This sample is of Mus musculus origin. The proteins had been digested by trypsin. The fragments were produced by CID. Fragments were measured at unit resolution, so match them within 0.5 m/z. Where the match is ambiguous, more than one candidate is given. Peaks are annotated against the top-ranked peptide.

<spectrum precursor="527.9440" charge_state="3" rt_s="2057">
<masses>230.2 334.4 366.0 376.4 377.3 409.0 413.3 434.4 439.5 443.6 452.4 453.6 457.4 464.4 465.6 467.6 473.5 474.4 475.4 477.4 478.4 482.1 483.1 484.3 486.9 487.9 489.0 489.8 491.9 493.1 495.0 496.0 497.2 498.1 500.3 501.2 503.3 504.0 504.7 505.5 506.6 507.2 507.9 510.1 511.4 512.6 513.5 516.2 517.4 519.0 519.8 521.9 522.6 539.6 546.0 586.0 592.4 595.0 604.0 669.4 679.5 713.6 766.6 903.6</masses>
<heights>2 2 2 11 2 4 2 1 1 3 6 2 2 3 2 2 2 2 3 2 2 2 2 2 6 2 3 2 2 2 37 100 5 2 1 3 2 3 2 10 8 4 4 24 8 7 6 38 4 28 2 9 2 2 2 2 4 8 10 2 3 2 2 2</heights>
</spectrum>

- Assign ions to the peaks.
  376.4 is y1, 505.5 is y2, 592.4 is y3, 679.5 is y4, 457.4 is y6++, 409.0 is b6++, 452.4 is b7++, 496.0 is b8++, 539.6 is b9++, 604.0 is b10++, 377.3 is y1 isotope

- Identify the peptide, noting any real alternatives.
  RQQQQFSSSEK[TMT6plex]
Estimated confidence: very strong

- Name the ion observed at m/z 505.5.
  Ion y2 is the peak at m/z 505.5: the last 2 residues (EK), charge 1+.

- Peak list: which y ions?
  y1, y2, y3, y4 and y6.

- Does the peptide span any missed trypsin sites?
  Cleavage was missed after R1, for a total of 1.